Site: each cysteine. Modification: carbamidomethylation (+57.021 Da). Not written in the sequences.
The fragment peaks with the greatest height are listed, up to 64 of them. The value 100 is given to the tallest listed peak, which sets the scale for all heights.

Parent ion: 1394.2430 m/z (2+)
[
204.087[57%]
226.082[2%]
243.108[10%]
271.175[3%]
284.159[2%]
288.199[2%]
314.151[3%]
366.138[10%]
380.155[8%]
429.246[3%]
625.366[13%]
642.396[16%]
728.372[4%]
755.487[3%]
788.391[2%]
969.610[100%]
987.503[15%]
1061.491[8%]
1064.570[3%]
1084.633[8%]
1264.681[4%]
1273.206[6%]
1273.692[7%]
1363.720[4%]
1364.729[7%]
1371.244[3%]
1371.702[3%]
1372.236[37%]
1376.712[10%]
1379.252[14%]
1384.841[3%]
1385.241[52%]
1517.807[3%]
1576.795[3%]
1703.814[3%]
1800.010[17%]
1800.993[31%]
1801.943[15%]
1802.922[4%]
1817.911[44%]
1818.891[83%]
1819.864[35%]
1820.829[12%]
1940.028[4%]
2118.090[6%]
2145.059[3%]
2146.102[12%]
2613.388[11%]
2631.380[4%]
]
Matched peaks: none made
Call: no peptide assigned
Neutral mass: 2786.471 Da

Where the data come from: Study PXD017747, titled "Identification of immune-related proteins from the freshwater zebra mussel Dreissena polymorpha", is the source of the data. The sample was prepared from Dreissena polymorpha. Peptides were produced with trypsin as the protease. The mass spectrometer was Q Exactive HF.